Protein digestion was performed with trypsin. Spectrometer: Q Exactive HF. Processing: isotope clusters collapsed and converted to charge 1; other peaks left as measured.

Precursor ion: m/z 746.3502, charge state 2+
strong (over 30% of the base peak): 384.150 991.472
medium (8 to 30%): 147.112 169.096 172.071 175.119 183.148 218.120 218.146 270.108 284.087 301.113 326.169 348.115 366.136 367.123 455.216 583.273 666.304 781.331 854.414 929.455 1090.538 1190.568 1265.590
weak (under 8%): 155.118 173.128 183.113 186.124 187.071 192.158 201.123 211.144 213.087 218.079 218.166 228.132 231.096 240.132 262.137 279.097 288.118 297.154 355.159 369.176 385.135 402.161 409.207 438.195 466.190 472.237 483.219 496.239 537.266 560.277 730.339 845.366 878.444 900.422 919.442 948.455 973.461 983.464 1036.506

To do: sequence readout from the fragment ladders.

Precursor: m/z 746.3502; charge: 2+; neutral mass: 1490.686 Da.

The y ladder begins at 19.018 (water plus a proton) and is read from the C-terminus:
y1 147.112: +128.094 = K
y2 262.137: +115.025 = D
y3 409.207: +147.070 = F
y4 537.266: +128.059 = Q
y5 666.304: +129.038 = E
y6 781.331: +115.027 = D
y8 991.472: +210.141 = a gap that could be L/I + P
y9 1090.538: +99.066 = V
Taking the last y ion from MH+ leaves 401.16 = a stretch of undetermined residues

In the b series, reading runs from the N-terminus and begins at a proton (1.007):
b2 172.071: +171.064 = a gap that could be G + N
b3 301.113: +129.042 = E
b4 402.161: +101.048 = T

These singly charged ions give only part of the sequence: [171.064 Da]ETV[210.141 Da]DEQFDK.

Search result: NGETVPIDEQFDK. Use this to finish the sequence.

NG accounts for the 171.064 gap (calc. 171.064).
PI accounts for the 210.141 gap (calc. 210.137).
Peptide mass: 1490.689 Da (calculated).

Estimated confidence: 99%
Explained peaks: 147.112 (y1); 172.071 (b2); 173.128 (int TV-CO); 183.113 (int TV-H2O); 183.148 (int PI-CO); 187.071 (int GE); 201.123 (int TV); 211.144 (int PI); 213.087 (int ET-H2O); 231.096 (int ET); 262.137 (y2); 270.108 (int GET-H2O); 284.087 (b3-NH3); 288.118 (int GET); 301.113 (b3); 326.169 (int PID); 384.150 (b4-H2O); 385.135 (b4-NH3); 402.161 (b4); 409.207 (y3); 455.216 (int PIDE); 483.219 (b5-H2O); 496.239 (y8^2); 537.266 (y4); 583.273 (int PIDEQ); 666.304 (y5); 730.339 (int PIDEQF); 781.331 (y6); 973.461 (y8-H2O); 991.472 (y8); 1090.538 (y9)